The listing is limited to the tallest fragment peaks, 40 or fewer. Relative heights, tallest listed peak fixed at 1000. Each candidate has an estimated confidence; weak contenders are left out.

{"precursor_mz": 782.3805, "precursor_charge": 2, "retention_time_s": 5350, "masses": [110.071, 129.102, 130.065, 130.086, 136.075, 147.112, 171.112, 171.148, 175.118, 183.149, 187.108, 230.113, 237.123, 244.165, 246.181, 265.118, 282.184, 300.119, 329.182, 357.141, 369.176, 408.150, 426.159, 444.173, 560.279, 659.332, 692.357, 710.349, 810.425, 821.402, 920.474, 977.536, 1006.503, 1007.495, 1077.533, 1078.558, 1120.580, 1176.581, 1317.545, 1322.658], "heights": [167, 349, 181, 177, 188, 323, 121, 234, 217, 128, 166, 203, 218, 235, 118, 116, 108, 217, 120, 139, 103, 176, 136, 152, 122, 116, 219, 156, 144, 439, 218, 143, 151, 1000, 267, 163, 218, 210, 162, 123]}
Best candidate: SGPSDISVEELSSTR
Assignment confidence: 0.99
Calculated mass: 1562.7424 Da
Mass error: +2.6 ppm
Matched intensity: 40%
Bonds covered: 8 of 14
Measured neutral mass: 1562.746 Da
Order not shown by the fragments: S1-G2, S4-D5, E10-T14
Fragment matches: y1 +R = 175.12 | y6 = 692.36 | y7 +E = 821.40 | y8 +V = 920.47 | y9 +S = 1007.50 | y10 +I = 1120.58 | y12 +SD = 1322.66 | y13^2 +P = 710.35 | b5 = 444.17 | b5-H2O = 426.16 | int(PSD) = 300.12 | int(GPSD) = 357.14

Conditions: The sample was obtained from Arabidopsis thaliana. Digestion enzyme: trypsin. The experiment used Q Exactive Plus as its mass spectrometer.